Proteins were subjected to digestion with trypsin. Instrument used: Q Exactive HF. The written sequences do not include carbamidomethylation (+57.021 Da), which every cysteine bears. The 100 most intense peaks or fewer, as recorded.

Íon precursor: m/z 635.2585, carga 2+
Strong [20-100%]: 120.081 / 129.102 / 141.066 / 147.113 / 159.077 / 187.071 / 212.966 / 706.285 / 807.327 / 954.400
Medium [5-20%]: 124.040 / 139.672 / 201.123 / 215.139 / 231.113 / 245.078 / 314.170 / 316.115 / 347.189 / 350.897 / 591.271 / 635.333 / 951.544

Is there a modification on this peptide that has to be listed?
No modification to report.

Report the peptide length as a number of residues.
Peptide length = 11 residues.

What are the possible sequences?
1. GEEFTDEDAEK (near certain, 99%)

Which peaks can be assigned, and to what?
imm. F at 120.08 | y1-H2O at 129.10 | y1 at 147.11 | a2 at 159.08 | b2 at 187.07 | int. DE at 245.08 | b3 at 316.12 | y3 at 347.19 | y5 at 591.27 | y6 at 706.29 | y7 at 807.33 | y8 at 954.40

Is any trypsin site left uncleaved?
No.